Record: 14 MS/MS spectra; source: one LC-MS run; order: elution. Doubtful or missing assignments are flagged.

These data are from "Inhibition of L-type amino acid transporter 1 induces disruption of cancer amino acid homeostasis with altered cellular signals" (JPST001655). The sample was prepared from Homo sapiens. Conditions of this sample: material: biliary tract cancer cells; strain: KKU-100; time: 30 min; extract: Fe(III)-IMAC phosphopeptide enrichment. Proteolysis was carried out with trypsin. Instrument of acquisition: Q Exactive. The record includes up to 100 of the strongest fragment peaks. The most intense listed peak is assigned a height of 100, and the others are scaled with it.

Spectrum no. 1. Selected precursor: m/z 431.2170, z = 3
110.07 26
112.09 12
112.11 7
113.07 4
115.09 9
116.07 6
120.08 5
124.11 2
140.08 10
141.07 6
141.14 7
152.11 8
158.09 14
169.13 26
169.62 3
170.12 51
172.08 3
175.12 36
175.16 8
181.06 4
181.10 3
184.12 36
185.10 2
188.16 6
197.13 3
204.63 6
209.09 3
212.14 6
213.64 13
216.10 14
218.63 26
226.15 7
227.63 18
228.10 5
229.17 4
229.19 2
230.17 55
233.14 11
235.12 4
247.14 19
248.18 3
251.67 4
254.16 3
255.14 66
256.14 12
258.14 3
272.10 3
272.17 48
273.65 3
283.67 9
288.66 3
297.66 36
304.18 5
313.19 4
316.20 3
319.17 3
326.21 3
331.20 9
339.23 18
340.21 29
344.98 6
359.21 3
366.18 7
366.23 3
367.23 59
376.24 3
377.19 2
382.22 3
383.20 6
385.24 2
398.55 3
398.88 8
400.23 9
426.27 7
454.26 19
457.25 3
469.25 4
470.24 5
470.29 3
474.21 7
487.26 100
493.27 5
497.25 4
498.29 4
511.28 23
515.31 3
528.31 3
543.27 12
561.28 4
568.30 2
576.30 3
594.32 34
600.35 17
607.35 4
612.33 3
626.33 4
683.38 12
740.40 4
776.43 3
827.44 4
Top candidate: [TMT6plex]-HSGT[Phospho]ISQPR (99%)
Mods: a TMT 6/10/11-plex tag on the N-terminus and phosphorylation on T4
Neutral mass: 1290.629 Da
Fragment annotation: Imm-H at 110.07, Imm-R-NH3 at 112.09, y_1-NH3 at 158.09, y_1 at 175.12, b_1²⁺ at 184.12, SQ internal at 216.10, b_2-H2O²⁺ at 218.63, b_2²⁺ at 227.63, intact tag at 230.17, b_3-H2O²⁺ at 247.14, y_2-H2O at 254.16, y_2-NH3 at 255.14, b_3²⁺ at 256.14, y_2 at 272.17, b_4-H3PO4²⁺ at 297.66, a_1 at 339.23, b_1 at 367.23, y_3-H2O at 382.22, y_3-NH3 at 383.20, y_3 at 400.23, a_2 at 426.27, b_2 at 454.26, y_4-H2O at 469.25, y_4-NH3 at 470.24, y_4 at 487.26, b_3-H2O at 493.27, b_3 at 511.28, b_4-H3PO4 at 594.32, y_5 at 600.35, y_6-H3PO4 at 683.38, y_7-H3PO4 at 740.40, y_8-H3PO4 at 827.44

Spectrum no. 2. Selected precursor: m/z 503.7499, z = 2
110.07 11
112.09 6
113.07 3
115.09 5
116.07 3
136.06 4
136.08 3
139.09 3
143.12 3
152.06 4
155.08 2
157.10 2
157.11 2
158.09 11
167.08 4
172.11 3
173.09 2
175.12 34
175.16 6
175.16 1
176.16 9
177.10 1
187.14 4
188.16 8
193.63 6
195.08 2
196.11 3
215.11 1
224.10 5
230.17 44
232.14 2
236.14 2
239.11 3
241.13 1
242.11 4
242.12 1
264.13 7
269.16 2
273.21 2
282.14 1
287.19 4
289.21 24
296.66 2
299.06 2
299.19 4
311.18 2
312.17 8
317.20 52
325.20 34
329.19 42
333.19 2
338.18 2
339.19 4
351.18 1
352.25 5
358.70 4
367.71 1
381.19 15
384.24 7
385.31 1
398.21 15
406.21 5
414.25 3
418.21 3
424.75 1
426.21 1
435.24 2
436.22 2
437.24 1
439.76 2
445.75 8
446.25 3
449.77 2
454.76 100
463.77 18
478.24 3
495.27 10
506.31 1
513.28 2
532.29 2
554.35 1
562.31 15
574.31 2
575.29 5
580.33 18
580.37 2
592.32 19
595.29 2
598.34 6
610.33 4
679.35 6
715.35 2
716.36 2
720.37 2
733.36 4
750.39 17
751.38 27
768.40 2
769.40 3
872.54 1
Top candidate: [TMT6plex]-SPPS[Phospho]PGR (99%)
Mods: a TMT 6/10/11-plex tag on the N-terminus and phosphorylation on S4
Neutral mass: 1005.485 Da
Fragment annotation: Imm-R-NH3 at 112.09, PG internal at 155.08, y_1-H2O at 157.11, y_1-NH3 at 158.09, y_1 at 175.12, y_2-NH3 at 215.11, intact tag at 230.17, y_2 at 232.14, a_1 at 289.21, y_6-H3PO4²⁺ at 296.66, y_3-H2O at 311.18, y_3-NH3 at 312.17, b_1 at 317.20, y_3 at 329.19, y_4-H3PO4 at 398.21, b_2 at 414.25, prec-H3PO4²⁺ at 454.76, y_5-H3PO4 at 495.27, b_4-H3PO4 at 580.33, y_6-H3PO4 at 592.32

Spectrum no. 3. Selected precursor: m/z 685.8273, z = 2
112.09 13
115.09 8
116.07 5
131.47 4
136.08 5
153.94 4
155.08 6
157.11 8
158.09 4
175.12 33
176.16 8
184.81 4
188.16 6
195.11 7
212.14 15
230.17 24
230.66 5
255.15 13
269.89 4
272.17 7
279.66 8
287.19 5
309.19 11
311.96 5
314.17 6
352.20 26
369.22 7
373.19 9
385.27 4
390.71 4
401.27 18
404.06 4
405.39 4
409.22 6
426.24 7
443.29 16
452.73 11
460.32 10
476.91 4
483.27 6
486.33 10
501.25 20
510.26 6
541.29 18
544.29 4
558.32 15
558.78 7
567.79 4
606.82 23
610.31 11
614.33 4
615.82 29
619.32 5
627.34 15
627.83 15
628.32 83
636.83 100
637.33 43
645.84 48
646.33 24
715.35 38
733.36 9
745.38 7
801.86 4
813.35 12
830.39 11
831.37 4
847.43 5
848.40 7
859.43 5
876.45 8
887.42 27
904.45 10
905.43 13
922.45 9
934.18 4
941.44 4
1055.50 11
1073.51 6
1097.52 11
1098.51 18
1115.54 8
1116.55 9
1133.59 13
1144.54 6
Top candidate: [TMT6plex]-GRDS[Phospho]YGGPPR (99%)
Mods: a TMT 6/10/11-plex tag on the N-terminus and phosphorylation on S4
Neutral mass: 1369.640 Da
Fragment annotation: Imm-R-NH3 at 112.09, Imm-Y at 136.08, y_1-H2O at 157.11, y_1-NH3 at 158.09, y_1 at 175.12, intact tag at 230.17, y_2-NH3 at 255.15, y_2 at 272.17, b_1 at 287.19, y_3-NH3 at 352.20, y_3 at 369.22, y_4-NH3 at 409.22, y_4 at 426.24, b_2 at 443.29, b_7-H3PO4²⁺ at 452.73, y_5 at 483.27, b_8-H3PO4²⁺ at 501.25, b_3-NH3 at 541.29, b_3 at 558.32, b_4-H3PO4 at 627.34, prec-H3PO4²⁺ at 636.83, y_6 at 646.33, y_7-H3PO4 at 715.35, y_8-H3PO4 at 830.39, b_6-H3PO4 at 847.43, b_7-H3PO4 at 904.45

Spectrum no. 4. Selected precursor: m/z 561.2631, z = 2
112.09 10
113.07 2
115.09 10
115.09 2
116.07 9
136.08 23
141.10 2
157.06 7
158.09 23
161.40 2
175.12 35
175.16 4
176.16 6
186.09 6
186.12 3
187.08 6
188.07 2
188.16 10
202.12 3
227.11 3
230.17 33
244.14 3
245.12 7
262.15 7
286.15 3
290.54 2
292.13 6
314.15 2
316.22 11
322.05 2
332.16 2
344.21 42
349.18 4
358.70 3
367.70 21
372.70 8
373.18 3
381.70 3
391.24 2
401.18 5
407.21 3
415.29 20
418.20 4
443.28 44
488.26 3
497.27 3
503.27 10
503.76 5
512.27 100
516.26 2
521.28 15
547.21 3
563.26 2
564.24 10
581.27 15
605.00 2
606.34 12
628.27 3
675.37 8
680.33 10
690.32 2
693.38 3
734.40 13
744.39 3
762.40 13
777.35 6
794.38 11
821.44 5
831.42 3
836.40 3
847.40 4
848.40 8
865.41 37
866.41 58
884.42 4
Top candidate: [TMT6plex]-NVYS[Phospho]SSR (80%); else [TMT6plex]-NVYSS[Phospho]SR (15%)
Neutral mass: 1120.512 Da
Fragment annotation (first sequence): Imm-R-NH3 at 112.09, Imm-Y at 136.08, y_1-NH3 at 158.09, y_1 at 175.12, intact tag at 230.17, y_2-H2O at 244.14, y_2-NH3 at 245.12, y_2 at 262.15, a_1 at 316.22, y_3-NH3 at 332.16, b_1 at 344.21, y_3 at 349.18, a_2 at 415.29, y_4-H3PO4 at 418.20, b_2 at 443.28, prec-H3PO4²⁺ at 512.27, y_5-H3PO4 at 581.27, b_3 at 606.34, b_4-H3PO4 at 675.37, y_6-H3PO4 at 680.33, b_5-H3PO4 at 762.40

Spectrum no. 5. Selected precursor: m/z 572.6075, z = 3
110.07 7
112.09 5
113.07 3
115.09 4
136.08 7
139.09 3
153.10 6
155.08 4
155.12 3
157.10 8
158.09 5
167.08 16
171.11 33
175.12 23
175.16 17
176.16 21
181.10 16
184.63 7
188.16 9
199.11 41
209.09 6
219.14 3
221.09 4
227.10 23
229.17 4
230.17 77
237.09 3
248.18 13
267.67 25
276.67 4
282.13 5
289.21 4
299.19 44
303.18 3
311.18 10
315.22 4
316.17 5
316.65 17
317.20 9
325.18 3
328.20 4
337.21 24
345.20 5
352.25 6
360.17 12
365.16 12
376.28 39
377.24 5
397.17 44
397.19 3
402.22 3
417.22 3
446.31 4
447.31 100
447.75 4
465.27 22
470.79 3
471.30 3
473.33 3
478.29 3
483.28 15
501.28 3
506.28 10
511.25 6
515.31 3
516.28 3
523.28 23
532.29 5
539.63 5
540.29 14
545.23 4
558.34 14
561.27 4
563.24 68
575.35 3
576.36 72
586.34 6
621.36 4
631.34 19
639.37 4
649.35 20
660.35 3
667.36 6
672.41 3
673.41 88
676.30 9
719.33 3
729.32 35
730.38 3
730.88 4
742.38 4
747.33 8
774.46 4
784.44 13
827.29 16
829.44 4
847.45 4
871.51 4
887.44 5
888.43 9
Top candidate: [TMT6plex]-S[Phospho]PS[Phospho]PSPTPEAK[TMT6plex] (80%); else [TMT6plex]-S[Phospho]PSPS[Phospho]PTPEAK[TMT6plex] (15%)
Neutral mass: 1714.801 Da
Fragment annotation (first sequence): intact tag at 230.17, y_4-H2O²⁺ at 328.20, y_4²⁺ at 337.21, y_1 at 376.28, b_1 at 397.17, y_2 at 447.31, y_3-H2O at 558.34, b_3-H3PO4 at 563.24, y_3 at 576.36, y_4 at 673.41, b_5-H3PO4 at 747.33, y_5 at 774.46, b_5-H2O at 827.29, y_6 at 871.51

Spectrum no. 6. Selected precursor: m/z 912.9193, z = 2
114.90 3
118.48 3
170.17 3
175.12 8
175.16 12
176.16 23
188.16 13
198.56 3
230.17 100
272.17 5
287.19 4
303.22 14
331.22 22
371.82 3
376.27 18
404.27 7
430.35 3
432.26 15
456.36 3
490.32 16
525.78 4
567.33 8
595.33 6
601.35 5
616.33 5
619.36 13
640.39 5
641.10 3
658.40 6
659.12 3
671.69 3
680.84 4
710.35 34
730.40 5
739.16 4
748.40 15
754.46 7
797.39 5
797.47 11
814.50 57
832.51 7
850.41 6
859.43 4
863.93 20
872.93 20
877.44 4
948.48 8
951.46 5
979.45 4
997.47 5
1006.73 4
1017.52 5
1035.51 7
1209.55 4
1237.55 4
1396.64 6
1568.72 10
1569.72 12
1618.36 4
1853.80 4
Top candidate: [TMT6plex]-TTYDS[Phospho]AEEENK[TMT6plex] (99%)
Mods: a TMT 6/10/11-plex tag on the N-terminus, phosphorylation on S5 and a TMT 6/10/11-plex tag on K11
Neutral mass: 1823.824 Da
Fragment annotation: intact tag at 230.17, a_1 at 303.22, b_1 at 331.22, y_1 at 376.27, a_2 at 404.27, b_2 at 432.26, y_2 at 490.32, a_3 at 567.33, b_3 at 595.33, y_3-H2O at 601.35, y_3 at 619.36, b_4 at 710.35, y_4-H2O at 730.40, y_4 at 748.40, b_6-H3PO4 at 850.41, y_5-H2O at 859.43, prec-H3PO4²⁺ at 863.93, y_5 at 877.44, y_6 at 948.48, b_7-H3PO4 at 979.45, y_10-H3PO4 at 1396.64

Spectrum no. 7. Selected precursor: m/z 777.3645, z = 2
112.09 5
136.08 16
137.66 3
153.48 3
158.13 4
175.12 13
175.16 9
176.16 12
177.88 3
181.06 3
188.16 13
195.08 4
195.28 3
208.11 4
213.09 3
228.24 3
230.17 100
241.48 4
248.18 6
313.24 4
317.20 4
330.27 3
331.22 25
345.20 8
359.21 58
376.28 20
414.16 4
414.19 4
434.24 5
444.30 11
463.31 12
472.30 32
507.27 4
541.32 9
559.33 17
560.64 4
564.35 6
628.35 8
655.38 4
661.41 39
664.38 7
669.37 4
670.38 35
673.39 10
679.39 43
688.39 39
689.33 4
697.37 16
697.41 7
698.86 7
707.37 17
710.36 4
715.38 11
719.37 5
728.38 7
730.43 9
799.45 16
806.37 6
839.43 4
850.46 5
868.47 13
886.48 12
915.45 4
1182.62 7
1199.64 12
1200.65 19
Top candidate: [TMT6plex]-EISS[Phospho]S[Phospho]PTSK[TMT6plex] (90%); else [TMT6plex]-EIS[Phospho]SS[Phospho]PTSK[TMT6plex] (5%)
Mods: a TMT 6/10/11-plex tag on the N-terminus, phosphorylation on S4, phosphorylation on S5 and a TMT 6/10/11-plex tag on K9
Neutral mass: 1552.714 Da
Fragment annotation (first sequence): intact tag at 230.17, a_1 at 331.22, b_1 at 359.21, y_1 at 376.28, a_2 at 444.30, y_2 at 463.31, b_2 at 472.30, b_3-H2O at 541.32, b_3 at 559.33, y_3 at 564.35, b_4-H3PO4 at 628.35, y_4 at 661.41, prec-H3PO4²⁺ at 728.38, y_5-H3PO4 at 730.43

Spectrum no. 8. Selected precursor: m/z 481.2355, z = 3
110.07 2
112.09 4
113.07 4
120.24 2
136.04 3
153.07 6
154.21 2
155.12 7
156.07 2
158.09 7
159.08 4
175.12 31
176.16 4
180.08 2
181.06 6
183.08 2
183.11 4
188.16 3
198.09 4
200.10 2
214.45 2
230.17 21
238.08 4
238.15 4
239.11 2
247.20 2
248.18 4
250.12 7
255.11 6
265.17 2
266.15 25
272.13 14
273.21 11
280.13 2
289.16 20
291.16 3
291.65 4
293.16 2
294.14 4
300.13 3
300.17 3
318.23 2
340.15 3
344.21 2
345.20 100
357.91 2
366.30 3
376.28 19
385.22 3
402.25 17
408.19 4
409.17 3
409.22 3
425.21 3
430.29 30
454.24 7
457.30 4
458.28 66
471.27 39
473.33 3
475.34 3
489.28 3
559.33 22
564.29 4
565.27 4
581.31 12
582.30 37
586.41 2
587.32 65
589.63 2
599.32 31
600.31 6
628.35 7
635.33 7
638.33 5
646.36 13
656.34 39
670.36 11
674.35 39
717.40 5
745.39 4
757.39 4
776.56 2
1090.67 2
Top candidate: [TMT6plex]-DLESAQS[Phospho]LNR (99%)
Mods: a TMT 6/10/11-plex tag on the N-terminus and phosphorylation on S7
Neutral mass: 1440.685 Da
Fragment annotation: Imm-R-NH3 at 112.09, y_1-NH3 at 158.09, SA internal at 159.08, y_1 at 175.12, AQ internal at 200.10, intact tag at 230.17, y_2-NH3 at 272.13, y_2 at 289.16, y_5-H3PO4²⁺ at 300.17, y_5-H2O²⁺ at 340.15, b_1 at 345.20, y_3-NH3 at 385.22, y_3 at 402.25, a_2 at 430.29, b_2 at 458.28, y_4-H3PO4 at 471.27, a_3 at 559.33, b_3 at 587.32, y_5-H3PO4 at 599.32, a_4 at 646.36, b_4-H2O at 656.34, y_6-H3PO4 at 670.36, b_4 at 674.35, a_5 at 717.40, b_5 at 745.39, y_7-H3PO4 at 757.39

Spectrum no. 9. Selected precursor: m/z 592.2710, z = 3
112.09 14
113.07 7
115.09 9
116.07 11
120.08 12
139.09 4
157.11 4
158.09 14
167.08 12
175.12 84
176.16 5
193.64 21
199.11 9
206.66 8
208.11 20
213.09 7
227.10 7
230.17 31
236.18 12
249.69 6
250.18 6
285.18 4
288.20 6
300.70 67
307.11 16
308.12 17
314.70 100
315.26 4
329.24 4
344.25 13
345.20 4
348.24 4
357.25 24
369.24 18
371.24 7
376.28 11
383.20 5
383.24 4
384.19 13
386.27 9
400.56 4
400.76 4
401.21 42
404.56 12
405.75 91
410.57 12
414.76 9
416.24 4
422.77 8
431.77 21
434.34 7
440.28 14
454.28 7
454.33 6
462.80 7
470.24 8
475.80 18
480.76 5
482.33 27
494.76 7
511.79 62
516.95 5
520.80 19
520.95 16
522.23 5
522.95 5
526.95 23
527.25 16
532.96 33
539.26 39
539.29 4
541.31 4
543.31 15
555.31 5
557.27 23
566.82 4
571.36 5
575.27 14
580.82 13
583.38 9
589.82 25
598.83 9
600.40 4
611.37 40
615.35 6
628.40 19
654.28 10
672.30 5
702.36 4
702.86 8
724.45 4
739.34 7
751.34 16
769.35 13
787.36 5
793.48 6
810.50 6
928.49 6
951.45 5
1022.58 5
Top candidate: [TMT6plex]-RLEIS[Phospho]PDSS[Phospho]PER (99%)
Mods: a TMT 6/10/11-plex tag on the N-terminus, phosphorylation on S5 and phosphorylation on S9
Neutral mass: 1773.791 Da
Fragment annotation: Imm-R-NH3 at 112.09, y_1-H2O at 157.11, y_1-NH3 at 158.09, y_1 at 175.12, b_1²⁺ at 193.64, PE-CO internal at 199.11, PD internal at 213.09, PE internal at 227.10, intact tag at 230.17, b_2²⁺ at 250.18, b_3²⁺ at 314.70, b_4²⁺ at 371.24, y_3-H2O at 383.20, y_3-NH3 at 384.19, b_1 at 386.27, y_3 at 401.21, b_5-H3PO4²⁺ at 405.75, b_6-H3PO4²⁺ at 454.28, y_4-H3PO4 at 470.24, b_2-NH3 at 482.33, b_6-NH3²⁺ at 494.76, b_7-H3PO4²⁺ at 511.79, b_8-H3PO4²⁺ at 555.31, y_5-H3PO4 at 557.27, a_3 at 600.40, b_3-NH3 at 611.37, b_3 at 628.40, y_6-H3PO4 at 672.30, b_4-NH3 at 724.45, y_7-H3PO4 at 769.35, b_5-H3PO4 at 810.50, b_7-H3PO4 at 1022.58

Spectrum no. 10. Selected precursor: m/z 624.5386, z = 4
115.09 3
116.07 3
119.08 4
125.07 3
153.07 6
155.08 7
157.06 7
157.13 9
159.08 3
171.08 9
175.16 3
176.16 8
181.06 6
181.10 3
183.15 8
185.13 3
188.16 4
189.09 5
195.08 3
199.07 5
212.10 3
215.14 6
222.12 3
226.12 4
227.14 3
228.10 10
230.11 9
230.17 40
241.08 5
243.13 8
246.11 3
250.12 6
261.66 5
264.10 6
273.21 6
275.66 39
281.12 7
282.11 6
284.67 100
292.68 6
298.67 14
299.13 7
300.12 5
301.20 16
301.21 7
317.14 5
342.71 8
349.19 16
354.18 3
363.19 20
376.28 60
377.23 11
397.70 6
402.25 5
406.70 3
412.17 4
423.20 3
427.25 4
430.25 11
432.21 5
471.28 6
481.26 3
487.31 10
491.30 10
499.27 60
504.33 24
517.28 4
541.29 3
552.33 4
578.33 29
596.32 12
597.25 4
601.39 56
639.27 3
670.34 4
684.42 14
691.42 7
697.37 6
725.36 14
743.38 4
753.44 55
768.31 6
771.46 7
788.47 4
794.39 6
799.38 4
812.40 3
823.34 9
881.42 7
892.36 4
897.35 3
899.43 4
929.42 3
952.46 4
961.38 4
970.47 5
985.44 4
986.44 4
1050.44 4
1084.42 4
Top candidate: [TMT6plex]-AES[Phospho]PESSAIESTQST[Phospho]PQK[TMT6plex] (95%)
Mods: a TMT 6/10/11-plex tag on the N-terminus, phosphorylation on S3, phosphorylation on T15 and a TMT 6/10/11-plex tag on K18
Neutral mass: 2494.125 Da
Fragment annotation: SSA-H2O internal at 228.10, intact tag at 230.17, SSA internal at 246.11, a_1 at 273.21, y_3-NH3²⁺ at 292.68, STQ-H2O internal at 299.13, y_3²⁺ at 301.20, b_1 at 301.21, STQ internal at 317.14, y_4-H3PO4²⁺ at 342.71, y_1 at 376.28, a_2 at 402.25, b_2 at 430.25, y_2-NH3 at 487.31, b_3-H3PO4 at 499.27, y_2 at 504.33, b_4-H3PO4 at 596.32, b_3 at 597.25, y_3 at 601.39, y_4-H3PO4 at 684.42, b_5-H3PO4 at 725.36, y_5-H3PO4 at 771.46, b_6-H3PO4 at 812.40, b_5 at 823.34, b_6-H2O at 892.36, b_7-H3PO4 at 899.43, b_8-H3PO4 at 970.47, b_8-H2O at 1050.44

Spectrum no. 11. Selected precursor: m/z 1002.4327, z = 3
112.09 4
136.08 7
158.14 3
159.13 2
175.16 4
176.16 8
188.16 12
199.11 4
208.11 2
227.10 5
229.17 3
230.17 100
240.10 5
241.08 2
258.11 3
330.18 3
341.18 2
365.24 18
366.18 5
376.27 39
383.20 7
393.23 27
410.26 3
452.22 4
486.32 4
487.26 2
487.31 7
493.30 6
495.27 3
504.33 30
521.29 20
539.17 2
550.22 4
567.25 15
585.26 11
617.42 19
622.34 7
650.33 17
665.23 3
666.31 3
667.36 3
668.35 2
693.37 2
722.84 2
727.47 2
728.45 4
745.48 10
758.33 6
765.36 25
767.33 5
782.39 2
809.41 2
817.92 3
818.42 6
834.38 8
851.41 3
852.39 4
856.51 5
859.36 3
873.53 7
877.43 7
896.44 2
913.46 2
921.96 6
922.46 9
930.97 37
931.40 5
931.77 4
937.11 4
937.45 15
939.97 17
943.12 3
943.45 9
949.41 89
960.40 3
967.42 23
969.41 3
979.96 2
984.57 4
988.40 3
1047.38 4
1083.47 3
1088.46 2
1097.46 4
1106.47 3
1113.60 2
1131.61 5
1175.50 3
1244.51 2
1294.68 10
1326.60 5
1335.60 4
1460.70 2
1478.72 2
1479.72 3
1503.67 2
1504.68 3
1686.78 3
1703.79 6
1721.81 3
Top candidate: [TMT6plex]-YQEDS[Phospho]DPERS[Phospho]DYEEQQLQK[TMT6plex] (98%)
Mods: a TMT 6/10/11-plex tag on the N-terminus, phosphorylation on S5, phosphorylation on S10 and a TMT 6/10/11-plex tag on K19
Neutral mass: 3004.276 Da
Fragment annotation: Imm-R-NH3 at 112.09, Imm-Y at 136.08, PE-CO internal at 199.11, PE internal at 227.10, intact tag at 230.17, QE-H2O internal at 240.10, QE internal at 258.11, a_1 at 365.24, y_1 at 376.27, PER internal at 383.20, b_1 at 393.23, y_2-H2O at 486.32, y_2-NH3 at 487.31, a_2 at 493.30, y_2 at 504.33, b_2 at 521.29, y_3 at 617.42, a_3 at 622.34, b_3 at 650.33, PERS[Phospho]D internal at 665.23, b_9-H3PO4²⁺ at 666.31, y_4-H2O at 727.47, y_4-NH3 at 728.45, y_4 at 745.48, b_4 at 765.36, y_11-H3PO4²⁺ at 817.92, y_11-H3PO4²⁺ iso1 at 818.42, b_5-H3PO4 at 834.38, y_5-NH3 at 856.51, y_5 at 873.53, y_13-H3PO4²⁺ at 930.97, b_6-H3PO4 at 949.41, y_13²⁺ at 979.96, y_6-H2O at 984.57, b_6 at 1047.38, y_7-H2O at 1113.60, y_7 at 1131.61, b_8-H3PO4 at 1175.50, y_8 at 1294.68, y_10-H3PO4 at 1478.72, y_10-H3PO4 iso1 at 1479.72

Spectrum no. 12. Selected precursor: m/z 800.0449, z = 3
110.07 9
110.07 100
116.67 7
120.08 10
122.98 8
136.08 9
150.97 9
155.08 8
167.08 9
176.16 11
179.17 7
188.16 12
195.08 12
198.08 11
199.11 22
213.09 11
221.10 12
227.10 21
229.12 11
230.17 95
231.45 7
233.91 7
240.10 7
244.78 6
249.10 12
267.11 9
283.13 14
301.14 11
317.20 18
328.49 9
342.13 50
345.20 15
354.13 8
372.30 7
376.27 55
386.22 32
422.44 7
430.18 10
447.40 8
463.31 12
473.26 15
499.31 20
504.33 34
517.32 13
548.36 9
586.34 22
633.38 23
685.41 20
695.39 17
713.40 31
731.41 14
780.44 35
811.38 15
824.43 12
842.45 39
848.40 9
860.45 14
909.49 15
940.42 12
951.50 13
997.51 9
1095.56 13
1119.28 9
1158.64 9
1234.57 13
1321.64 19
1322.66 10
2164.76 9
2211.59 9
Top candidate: [TMT6plex]-SS[Phospho]LVDEHPEDAEFEQK[TMT6plex] (98%)
Mods: a TMT 6/10/11-plex tag on the N-terminus, phosphorylation on S2 and a TMT 6/10/11-plex tag on K16
Neutral mass: 2397.113 Da
Fragment annotation: Imm-H at 110.07, Imm-F at 120.08, intact tag at 230.17, b_1 at 317.20, PED internal at 342.13, y_1 at 376.27, b_2-H3PO4 at 386.22, b_3-H3PO4 at 499.31, y_2 at 504.33, y_3 at 633.38, b_5-H3PO4 at 713.40, y_4 at 780.44, b_5 at 811.38, b_6-H3PO4 at 842.45, y_5 at 909.49, b_6 at 940.42, y_7 at 1095.56, y_9 at 1321.64

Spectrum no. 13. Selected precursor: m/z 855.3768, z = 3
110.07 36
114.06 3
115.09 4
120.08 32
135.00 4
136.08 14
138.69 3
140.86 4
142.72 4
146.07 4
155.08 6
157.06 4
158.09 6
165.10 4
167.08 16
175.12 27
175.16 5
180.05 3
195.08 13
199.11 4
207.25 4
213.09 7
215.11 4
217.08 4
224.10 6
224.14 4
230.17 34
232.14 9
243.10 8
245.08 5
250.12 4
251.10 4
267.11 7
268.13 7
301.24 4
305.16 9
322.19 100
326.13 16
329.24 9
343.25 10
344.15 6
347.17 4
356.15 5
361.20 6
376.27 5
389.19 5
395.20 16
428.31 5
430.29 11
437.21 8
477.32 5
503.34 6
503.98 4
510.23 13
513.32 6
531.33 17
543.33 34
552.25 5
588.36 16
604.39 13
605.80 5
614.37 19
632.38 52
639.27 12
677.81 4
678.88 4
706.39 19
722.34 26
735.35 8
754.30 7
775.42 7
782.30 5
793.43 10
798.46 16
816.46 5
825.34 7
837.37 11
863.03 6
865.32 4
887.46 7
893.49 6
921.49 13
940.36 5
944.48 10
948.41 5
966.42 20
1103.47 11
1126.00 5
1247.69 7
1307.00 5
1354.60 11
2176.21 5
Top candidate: [TMT6plex]-LSTTPSPTS[Phospho]S[Phospho]LHEDGVEDFR (25%); else [TMT6plex]-LSTTPSPT[Phospho]S[Phospho]SLHEDGVEDFR (15%); else [TMT6plex]-LSTTPSPT[Phospho]SS[Phospho]LHEDGVEDFR (15%); else [TMT6plex]-LSTTPS[Phospho]PTSS[Phospho]LHEDGVEDFR (15%)
Neutral mass: 2563.109 Da
Fragment annotation (first sequence): Imm-H at 110.07, Imm-F at 120.08, y_1-NH3 at 158.09, y_1 at 175.12, TP internal at 199.11, ED-CO internal at 217.08, intact tag at 230.17, ED internal at 245.08, HE internal at 267.11, y_2-NH3 at 305.16, y_2 at 322.19, VED-H2O internal at 326.13, b_1 at 343.25, VED internal at 344.15, b_2 at 430.29, y_3 at 437.21, a_3 at 503.34, b_3-H2O at 513.32, b_3 at 531.33, y_9²⁺ at 552.25, a_4 at 604.39, b_4-H2O at 614.37, b_4 at 632.38, y_6 at 722.34, b_6-H2O at 798.46, b_6 at 816.46, y_7 at 837.37, y_8-H2O at 948.41, y_8 at 966.42, y_9 at 1103.47

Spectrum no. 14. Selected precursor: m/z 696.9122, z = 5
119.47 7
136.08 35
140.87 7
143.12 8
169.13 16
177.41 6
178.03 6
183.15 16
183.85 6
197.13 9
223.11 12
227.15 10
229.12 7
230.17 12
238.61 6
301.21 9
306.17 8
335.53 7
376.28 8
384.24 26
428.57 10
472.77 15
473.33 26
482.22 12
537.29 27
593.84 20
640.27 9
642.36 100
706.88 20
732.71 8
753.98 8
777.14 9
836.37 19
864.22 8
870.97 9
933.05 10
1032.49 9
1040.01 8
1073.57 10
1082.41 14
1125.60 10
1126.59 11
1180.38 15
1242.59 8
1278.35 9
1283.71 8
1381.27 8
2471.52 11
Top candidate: [Acetyl]-AARDS[Phospho]DS[Phospho]EEDLVSYGTGLEPLEEGERPK[TMT6plex] (90%)
Mods: acetylation on the N-terminus, phosphorylation on S5, phosphorylation on S7 and a TMT 6/10/11-plex tag on K28
Neutral mass: 3479.525 Da
Fragment annotation: Imm-Y at 136.08, DL internal at 229.12, intact tag at 230.17, y_1 at 376.28, y_9³⁺ at 428.57, y_6²⁺ at 472.77, y_2 at 473.33, y_7²⁺ at 537.29, y_8²⁺ at 593.84, b_6-H3PO4 at 640.27, y_9²⁺ at 642.36, y_10²⁺ at 706.88, y_14²⁺ at 870.97, y_7 at 1073.57, b_10-H3PO4 at 1180.38, b_10 at 1278.35, y_9 at 1283.71